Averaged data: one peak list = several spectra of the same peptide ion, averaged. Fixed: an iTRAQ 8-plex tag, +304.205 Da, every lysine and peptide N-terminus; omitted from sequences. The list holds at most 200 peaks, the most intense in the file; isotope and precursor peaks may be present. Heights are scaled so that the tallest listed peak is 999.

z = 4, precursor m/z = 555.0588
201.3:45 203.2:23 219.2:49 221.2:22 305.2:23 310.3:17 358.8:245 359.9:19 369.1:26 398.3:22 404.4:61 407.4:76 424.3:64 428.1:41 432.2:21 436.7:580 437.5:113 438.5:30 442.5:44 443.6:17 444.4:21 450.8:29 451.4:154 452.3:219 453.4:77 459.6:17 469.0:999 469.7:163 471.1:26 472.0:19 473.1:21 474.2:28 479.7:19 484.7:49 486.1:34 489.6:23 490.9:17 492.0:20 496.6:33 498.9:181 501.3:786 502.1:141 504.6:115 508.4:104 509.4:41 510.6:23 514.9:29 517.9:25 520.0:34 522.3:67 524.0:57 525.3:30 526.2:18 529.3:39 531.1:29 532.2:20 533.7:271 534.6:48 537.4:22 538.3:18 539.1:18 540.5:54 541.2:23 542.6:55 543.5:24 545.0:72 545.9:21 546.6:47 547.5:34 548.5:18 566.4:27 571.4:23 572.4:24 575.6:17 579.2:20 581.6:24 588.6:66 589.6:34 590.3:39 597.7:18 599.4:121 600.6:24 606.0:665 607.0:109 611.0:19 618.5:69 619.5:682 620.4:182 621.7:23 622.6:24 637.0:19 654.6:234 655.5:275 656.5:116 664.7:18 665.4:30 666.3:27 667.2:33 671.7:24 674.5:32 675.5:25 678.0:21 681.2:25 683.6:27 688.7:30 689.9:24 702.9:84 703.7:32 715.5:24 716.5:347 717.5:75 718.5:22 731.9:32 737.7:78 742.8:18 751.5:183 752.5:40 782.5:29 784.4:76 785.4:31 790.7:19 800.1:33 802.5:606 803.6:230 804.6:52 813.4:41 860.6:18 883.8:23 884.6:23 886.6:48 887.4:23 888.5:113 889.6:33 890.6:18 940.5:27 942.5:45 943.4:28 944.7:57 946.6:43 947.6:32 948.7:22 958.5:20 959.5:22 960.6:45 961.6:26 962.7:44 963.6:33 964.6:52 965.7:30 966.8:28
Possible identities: {"TNPPPHMMPPPPPAK": "firm"}
Modifications: only the fixed ones
Calculated mass: 2216.2060 Da
Bonds covered: 8 of 14
Source protein: Clathrin light chain 1 (At2g20760, Q9SKU1)
Ion assignments: y1 at 451.4, y2 at 522.3, y3 at 619.5, y4 at 716.5, y4++ at 358.8, y7++ at 504.6, y10+++ at 469.7, b8++ at 606.0, b9++ at 654.6, b10++ at 702.9, b11++ at 751.5, b3-H2O at 599.4, y3 13C at 620.4, y4 13C at 717.5

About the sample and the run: Taxonomy: Arabidopsis thaliana. Fragmentation: CID. Fragment masses are of low resolution, good to about 0.5 m/z.